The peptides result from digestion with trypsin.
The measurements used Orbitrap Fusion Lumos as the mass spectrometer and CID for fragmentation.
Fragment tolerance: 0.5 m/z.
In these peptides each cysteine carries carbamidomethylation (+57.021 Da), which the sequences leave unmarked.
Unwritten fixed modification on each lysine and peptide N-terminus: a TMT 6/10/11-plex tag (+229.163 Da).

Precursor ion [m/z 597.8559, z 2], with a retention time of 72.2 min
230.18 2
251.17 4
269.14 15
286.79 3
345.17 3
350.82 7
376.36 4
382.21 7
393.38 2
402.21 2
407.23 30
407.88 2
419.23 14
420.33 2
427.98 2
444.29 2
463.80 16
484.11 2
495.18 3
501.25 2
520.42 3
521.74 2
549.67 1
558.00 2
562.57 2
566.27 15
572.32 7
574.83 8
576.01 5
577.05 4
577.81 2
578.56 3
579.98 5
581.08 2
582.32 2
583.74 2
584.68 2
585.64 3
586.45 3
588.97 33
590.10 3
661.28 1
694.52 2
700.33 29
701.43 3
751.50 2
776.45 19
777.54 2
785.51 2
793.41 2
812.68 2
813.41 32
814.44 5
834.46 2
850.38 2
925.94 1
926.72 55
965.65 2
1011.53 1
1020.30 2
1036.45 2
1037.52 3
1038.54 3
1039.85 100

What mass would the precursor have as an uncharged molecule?
1193.697 Da, the result of (m/z minus 1.00728) times 2.

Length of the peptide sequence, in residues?
It contains 9 residues.

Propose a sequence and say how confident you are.
1) DVGAQILLH: 99%

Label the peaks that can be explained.
y2-H2O	251.17
y2	269.14
b1	345.17
y7++	376.36
y3	382.21
b2	444.29
b4	572.32
precursor-H2O++	588.97
b5	700.33
b5 iso1	701.43
y7	751.50
b6	813.41
b6 iso1	814.44
b7	926.72

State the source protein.
Cytosolic non-specific dipeptidase (CNDP2, Q96KP4), residues 290 to 298.

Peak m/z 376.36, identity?
m/z: 376.36 | Ion: y7++ | Description: the last 7 residues (GAQILLH), charge 2+

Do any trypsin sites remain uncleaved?
Missed sites: 0.